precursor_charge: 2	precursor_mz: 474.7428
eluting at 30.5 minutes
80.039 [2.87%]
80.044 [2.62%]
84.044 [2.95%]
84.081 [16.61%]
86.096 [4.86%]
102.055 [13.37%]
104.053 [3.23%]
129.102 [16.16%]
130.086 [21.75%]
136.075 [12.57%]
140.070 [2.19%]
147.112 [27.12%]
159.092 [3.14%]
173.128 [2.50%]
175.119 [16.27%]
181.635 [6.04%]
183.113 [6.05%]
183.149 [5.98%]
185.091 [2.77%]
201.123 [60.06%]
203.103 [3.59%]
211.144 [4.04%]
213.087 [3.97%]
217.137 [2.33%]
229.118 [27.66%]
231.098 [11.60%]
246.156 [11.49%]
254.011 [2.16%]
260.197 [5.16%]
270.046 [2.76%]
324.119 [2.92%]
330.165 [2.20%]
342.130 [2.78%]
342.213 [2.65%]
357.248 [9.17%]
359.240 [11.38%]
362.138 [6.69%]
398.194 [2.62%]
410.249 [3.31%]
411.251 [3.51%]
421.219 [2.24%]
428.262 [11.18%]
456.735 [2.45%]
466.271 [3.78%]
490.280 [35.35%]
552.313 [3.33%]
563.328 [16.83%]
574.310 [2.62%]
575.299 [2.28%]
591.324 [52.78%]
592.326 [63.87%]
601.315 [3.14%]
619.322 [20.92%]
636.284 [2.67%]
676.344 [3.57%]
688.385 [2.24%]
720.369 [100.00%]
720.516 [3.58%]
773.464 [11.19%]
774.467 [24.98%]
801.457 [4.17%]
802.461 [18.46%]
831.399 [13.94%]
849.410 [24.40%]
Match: VETEMIAR
Confidence: near certain
Molecular formula: C39H69N11O14S
Monoisotopic mass: 947.4746 Da
Precursor mass error: -3.8 ppm
Bonds covered: 7 of 7
Observed mass: 947.471 Da
Order not shown by the fragments: none
Peaks accounted for:
ion	m/z
E-H2O immonium	84.04
L/I immonium	86.10
E immonium	102.06
M immonium	104.05
y(1)	175.12
a(2)	201.12
internal ET-CO	203.10
internal ET-H2O	213.09
b(2)	229.12
internal ET	231.10
y(2)	246.16
b(3)	330.17
y(3)-NH3	342.21
y(3)	359.24
internal TEM	362.14
y(4)	490.28
y(5)-H2O	601.32
y(5)	619.32
y(6)	720.37
y(7)-H2O	831.40
y(7)	849.41
Further peaks fit a co-eluting peptide: RALSYPLK [z=2] - y(1) 147.11, y(2) 260.20, y(3) 357.25, b(4) 428.26, b(5) 591.32, b(7) 801.46

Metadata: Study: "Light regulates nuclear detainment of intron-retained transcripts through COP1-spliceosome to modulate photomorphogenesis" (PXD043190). Sample organism: Arabidopsis thaliana. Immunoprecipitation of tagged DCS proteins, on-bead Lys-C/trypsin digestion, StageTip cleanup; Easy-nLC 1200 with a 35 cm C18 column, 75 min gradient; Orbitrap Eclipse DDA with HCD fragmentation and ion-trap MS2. The peptides result from digestion with trypsin. Precursor fragmentation: HCD.